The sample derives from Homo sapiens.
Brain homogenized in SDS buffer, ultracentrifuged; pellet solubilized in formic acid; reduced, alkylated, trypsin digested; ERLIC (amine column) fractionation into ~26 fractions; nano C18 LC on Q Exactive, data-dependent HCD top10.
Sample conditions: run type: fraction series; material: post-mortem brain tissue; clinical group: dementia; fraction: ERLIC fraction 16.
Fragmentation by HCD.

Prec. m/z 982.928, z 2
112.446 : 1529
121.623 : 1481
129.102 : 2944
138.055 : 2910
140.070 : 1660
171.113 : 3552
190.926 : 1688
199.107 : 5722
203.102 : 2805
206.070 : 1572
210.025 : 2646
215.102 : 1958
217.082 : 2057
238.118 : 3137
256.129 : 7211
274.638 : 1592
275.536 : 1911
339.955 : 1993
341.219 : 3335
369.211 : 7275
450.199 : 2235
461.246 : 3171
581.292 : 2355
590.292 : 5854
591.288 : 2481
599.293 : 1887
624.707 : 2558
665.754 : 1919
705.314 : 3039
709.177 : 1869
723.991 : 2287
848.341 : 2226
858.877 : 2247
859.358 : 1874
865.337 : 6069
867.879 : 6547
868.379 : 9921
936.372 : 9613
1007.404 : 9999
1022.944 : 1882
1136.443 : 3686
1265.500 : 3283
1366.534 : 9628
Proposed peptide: ETPTGLTEEAAC(+57.02)DEGQRT, secure
Mods: carbamidomethylation on C12
Chemical formula: C77H125N23O35S
Theoretical neutral mass: 1963.8429 Da
Bonds covered: 10 of 17
Organism: Homo sapiens
Measured neutral mass: 1963.841 Da
Residues the ladder does not order: E1-T2, P3-L6, G15-T18
Matched peaks: [(171.113, "GL internal"), (199.107, "TP internal"), (203.102, "a2"), (369.211, "PTGL internal"), (461.246, "y4"), (581.292, "b6-18"), (590.292, "y5"), (599.293, "b6"), (705.314, "y6"), (858.877, "y16-18^2"), (859.358, "y16-17^2"), (865.337, "y7"), (867.879, "y16^2"), (868.379, "y16^2 M+1"), (936.372, "y8"), (1007.404, "y9"), (1136.443, "y10"), (1265.500, "y11"), (1366.534, "y12")]